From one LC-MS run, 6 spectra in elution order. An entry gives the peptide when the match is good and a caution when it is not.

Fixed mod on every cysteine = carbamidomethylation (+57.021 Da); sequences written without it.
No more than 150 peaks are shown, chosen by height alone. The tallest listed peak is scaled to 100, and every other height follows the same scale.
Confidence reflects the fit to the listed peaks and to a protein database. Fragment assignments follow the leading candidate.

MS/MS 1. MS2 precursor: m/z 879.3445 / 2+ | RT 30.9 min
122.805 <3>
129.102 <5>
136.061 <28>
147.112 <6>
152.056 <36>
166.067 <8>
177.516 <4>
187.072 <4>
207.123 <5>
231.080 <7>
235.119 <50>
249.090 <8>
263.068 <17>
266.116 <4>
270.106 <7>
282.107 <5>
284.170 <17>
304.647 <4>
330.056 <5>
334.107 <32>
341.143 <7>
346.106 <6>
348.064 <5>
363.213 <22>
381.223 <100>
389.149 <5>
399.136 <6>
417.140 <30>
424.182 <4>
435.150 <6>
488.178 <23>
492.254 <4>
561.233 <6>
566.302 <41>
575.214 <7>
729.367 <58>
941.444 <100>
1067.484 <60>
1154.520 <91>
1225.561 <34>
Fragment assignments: {"941.444": "y8", "381.223": "y3", "1154.520": "y11-H3PO4", "1067.484": "y10-H3PO4", "729.367": "y6", "235.119": "int(PH)", "566.302": "y5", "1225.561": "y12-H3PO4", "334.107": "b3", "417.140": "b4-H2O", "488.178": "b5-H2O", "363.213": "y3-H2O", "263.068": "int(DM(ox))", "284.170": "y2", "249.090": "int(M(ox)T)", "270.106": "b3-CH4SO", "231.080": "int(M(ox)T-H2O)", "575.214": "b6-H2O", "147.112": "y1", "435.150": "b4", "207.123": "int(PH-CO)", "129.102": "y1-H2O", "492.254": "y4-NH3", "187.072": "b2"}
Proposed peptide: ADM(ox)TASGS(ph)PDYGQPHK (98%)
Precursor error: -1.1 ppm | Taxon: Homo sapiens

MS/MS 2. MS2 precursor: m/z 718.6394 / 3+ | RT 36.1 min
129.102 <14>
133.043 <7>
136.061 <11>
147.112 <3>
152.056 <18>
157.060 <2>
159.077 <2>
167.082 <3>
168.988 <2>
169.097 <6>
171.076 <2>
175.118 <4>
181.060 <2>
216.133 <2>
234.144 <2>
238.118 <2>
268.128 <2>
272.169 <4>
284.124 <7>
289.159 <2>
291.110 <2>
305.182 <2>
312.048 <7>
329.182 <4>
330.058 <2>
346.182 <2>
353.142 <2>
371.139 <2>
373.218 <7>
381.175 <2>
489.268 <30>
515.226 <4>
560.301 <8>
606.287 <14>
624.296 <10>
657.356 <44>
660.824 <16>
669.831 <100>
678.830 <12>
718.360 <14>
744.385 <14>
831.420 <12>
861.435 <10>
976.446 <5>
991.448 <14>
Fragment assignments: {"657.356": "y7", "489.268": "y5", "991.448": "y10", "129.102": "y1-H2O", "744.385": "y8", "831.420": "y9", "624.296": "b6-H3PO4", "560.301": "y6", "133.043": "immonium C(cam)", "284.124": "int(PAD)", "329.182": "y7++", "147.112": "y1", "305.182": "y3"}
Proposed peptide: ESIS(ph)PQPADSACSSPAPSTGK (75%); alternatively ES(ph)ISPQPADSACSSPAPSTGK (10%); alternatively ESISPQPADS(ph)ACSSPAPSTGK (5%)
Taxon: Homo sapiens

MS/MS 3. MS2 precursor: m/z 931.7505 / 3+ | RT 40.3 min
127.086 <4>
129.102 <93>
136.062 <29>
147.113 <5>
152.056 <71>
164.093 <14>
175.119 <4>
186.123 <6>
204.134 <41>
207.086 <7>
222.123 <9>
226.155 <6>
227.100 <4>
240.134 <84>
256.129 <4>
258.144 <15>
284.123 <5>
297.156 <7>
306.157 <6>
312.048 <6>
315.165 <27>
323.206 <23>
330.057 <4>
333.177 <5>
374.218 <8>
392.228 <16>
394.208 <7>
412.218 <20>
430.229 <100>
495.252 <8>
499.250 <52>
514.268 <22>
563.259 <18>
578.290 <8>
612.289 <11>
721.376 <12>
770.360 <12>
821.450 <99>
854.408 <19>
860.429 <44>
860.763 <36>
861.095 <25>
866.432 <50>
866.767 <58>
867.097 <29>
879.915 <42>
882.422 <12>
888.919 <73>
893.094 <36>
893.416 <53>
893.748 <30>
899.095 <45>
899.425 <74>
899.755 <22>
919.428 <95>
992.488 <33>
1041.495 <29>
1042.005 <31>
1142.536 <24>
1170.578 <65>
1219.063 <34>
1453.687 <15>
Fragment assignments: {"430.229": "y4", "821.450": "y8-H3PO4", "919.428": "y8", "129.102": "y1-H2O", "240.134": "b2-H2O", "899.425": "p-H3PO4+++ isotope", "888.919": "b18-H3PO4++", "499.250": "y5-H3PO4", "899.095": "p-H3PO4+++", "204.134": "y2", "315.165": "b3", "1142.536": "y22-H3PO4++", "323.206": "int(PPK)", "899.755": "p-H3PO4+++ 2nd isotope", "412.218": "b4", "854.408": "b17++", "563.259": "y10-H3PO4++", "1453.687": "b15-H2O", "258.144": "b2", "770.360": "y14-H3PO4++", "495.252": "b5-H2O", "394.208": "b4-H2O", "297.156": "b3-H2O", "186.123": "y2-H2O", "226.155": "int(PK)", "284.123": "int(PEG)", "147.113": "y1", "333.177": "y3", "256.129": "int(GPT)", "227.100": "int(PE)"}
Proposed peptide: EKGPTTGEGALDLSDVHS(ph)PPKS(ph)PEGK (99%)
Precursor error: -0.4 ppm | Taxon: Homo sapiens

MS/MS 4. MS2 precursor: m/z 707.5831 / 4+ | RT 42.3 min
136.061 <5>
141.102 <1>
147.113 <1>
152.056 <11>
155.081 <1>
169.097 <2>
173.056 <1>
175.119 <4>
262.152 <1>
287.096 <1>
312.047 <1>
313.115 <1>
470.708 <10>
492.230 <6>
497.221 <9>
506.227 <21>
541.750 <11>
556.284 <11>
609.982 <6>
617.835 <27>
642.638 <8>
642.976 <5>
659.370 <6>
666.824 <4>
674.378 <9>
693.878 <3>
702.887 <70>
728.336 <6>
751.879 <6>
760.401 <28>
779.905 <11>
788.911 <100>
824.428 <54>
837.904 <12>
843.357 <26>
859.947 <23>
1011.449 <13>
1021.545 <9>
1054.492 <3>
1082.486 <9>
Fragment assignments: {"788.911": "y16-H3PO4++", "702.887": "y14-H3PO4++", "824.428": "y17-H3PO4++", "760.401": "y15-H3PO4++", "617.835": "y12-H3PO4++", "843.357": "b9", "859.947": "y18-H3PO4++", "506.227": "b11++", "1011.449": "b11", "837.904": "y16++", "541.750": "b12++", "556.284": "y5-H3PO4", "470.708": "b10++", "1082.486": "b12", "674.378": "y13-H3PO4++", "497.221": "b11-H2O++", "1021.545": "y10-H3PO4", "751.879": "y14++", "175.119": "y1", "666.824": "y12++", "1054.492": "a12", "169.097": "int(PA)", "173.056": "b2", "287.096": "b4", "141.102": "int(PA-CO)", "262.152": "y2", "155.081": "int(GP)"}
Proposed peptide: DGGGVRDEGPAAAGDGLGRPLGPTPS(ph)QSR (65%); alternatively DGGGVRDEGPAAAGDGLGRPLGPT(ph)PSQSR (20%); alternatively DGGGVRDEGPAAAGDGLGRPLGPTPSQS(ph)R (15%)
Taxon: Homo sapiens

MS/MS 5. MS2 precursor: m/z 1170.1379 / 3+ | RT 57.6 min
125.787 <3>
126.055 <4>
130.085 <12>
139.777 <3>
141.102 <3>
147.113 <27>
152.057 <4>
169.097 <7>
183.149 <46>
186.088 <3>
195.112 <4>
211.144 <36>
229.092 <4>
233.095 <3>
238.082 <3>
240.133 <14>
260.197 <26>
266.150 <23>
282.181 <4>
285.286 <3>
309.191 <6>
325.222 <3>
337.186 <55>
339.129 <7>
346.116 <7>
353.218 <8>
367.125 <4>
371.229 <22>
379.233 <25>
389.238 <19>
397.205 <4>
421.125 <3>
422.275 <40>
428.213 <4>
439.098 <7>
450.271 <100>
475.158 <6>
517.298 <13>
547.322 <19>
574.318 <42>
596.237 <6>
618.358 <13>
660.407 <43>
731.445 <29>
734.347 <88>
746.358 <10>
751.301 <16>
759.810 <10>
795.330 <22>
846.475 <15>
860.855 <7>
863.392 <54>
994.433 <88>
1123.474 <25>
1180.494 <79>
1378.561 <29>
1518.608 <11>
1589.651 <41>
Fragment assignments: {"450.271": "b5", "994.433": "y8", "734.347": "y6", "1180.494": "y10", "337.186": "int(PPAA)", "863.392": "y7", "183.149": "a2", "660.407": "b7", "574.318": "y5", "422.275": "a5", "211.144": "b2", "1378.561": "y12-H3PO4", "731.445": "b8", "147.113": "y1", "260.197": "y2", "1123.474": "y9", "379.233": "b4", "266.150": "int(PPA)", "371.229": "y3-H2O", "389.238": "y3", "547.322": "b6", "846.475": "b9", "240.133": "int(PAA)", "517.298": "y4", "130.085": "y1-NH3", "353.218": "int(AAPI)", "169.097": "int(PA)", "346.116": "int(CGQ)", "475.158": "int(ECGQ)", "397.205": "int(PIAD)", "195.112": "int(PP)", "229.092": "int(NN)", "428.213": "int(GQEL)", "282.181": "int(API)", "233.095": "int(TM)", "186.088": "int(GQ)", "141.102": "int(PA-CO)"}
Proposed peptide: LPPAAPIADSENNNSTMAS(ph)AS(ph)EGEMECGQELK (60%); alternatively LPPAAPIADSENNNST(ph)MASAS(ph)EGEMECGQELK (15%); alternatively LPPAAPIADSENNNS(ph)TMASAS(ph)EGEMECGQELK (10%); alternatively LPPAAPIADS(ph)ENNNSTMASAS(ph)EGEMECGQELK (5%)
Taxon: Homo sapiens

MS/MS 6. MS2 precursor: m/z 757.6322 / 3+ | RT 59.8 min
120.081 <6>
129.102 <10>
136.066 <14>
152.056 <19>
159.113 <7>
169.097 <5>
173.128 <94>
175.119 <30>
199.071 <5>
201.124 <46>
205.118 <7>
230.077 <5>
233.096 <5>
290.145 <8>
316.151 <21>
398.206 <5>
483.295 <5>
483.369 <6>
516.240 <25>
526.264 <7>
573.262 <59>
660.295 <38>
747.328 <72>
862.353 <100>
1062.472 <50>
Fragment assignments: {"862.353": "y8", "173.128": "a2", "747.328": "y7", "573.262": "y5", "1062.472": "y10", "201.124": "b2", "660.295": "y6", "175.119": "y1", "516.240": "y4", "316.151": "int(SLD)", "290.145": "y2", "526.264": "b5-H3PO4", "120.081": "immonium F", "398.206": "b4-H3PO4"}
Proposed peptide: TVS(ph)QQS(ph)FDGVSLDSSGPEDR (90%)
Precursor error: -1.3 ppm | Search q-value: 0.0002 | Taxon: Homo sapiens

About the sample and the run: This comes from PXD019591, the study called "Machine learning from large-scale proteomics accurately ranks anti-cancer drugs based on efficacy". Sampled organism(s): Homo sapiens. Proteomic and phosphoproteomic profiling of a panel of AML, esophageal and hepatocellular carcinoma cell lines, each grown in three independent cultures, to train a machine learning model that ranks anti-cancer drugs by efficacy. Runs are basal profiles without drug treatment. Experimental condition: material: cancer cell line. Proteins were subjected to digestion with trypsin. Run on Q Exactive Plus.